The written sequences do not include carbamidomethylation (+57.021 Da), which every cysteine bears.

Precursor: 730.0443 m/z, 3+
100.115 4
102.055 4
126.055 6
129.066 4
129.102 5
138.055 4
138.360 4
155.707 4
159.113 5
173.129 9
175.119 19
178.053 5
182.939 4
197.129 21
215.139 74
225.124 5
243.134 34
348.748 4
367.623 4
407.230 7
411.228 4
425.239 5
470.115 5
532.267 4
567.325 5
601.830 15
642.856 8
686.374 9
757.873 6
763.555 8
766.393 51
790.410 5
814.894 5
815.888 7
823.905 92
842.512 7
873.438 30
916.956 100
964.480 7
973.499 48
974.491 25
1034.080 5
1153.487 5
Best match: EILSVDCSTNNPSQAKLRR (very likely)
Explained intensity: 72% | Backbone bonds with an ion: 8 of 18 | Organism: Homo sapiens | Precursor neutral mass: 2187.111 Da
Identified fragments:
| m/z | ion |
|---|---|
| 175.119 | y1+ |
| 642.856 | y11++ |
| 686.374 | y12++ |
| 766.393 | y13++ |
| 823.905 | y14++ |
| 873.438 | y15++ |
| 916.956 | y16++ |
| 973.499 | y17++ |
| 243.134 | b2+ |
| 757.873 | y13-NH3++ |
| 814.894 | y14-H2O++ |
| 225.124 | b2-H2O+ |
| 425.239 | b4-H2O+ |
| 102.055 | a1+ |
| 215.139 | a2+ |

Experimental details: Sample from Homo sapiens. Sample conditions: material: ejaculated spermatozoa. Protein digestion was performed with trypsin. Note that fragmentation was by HCD.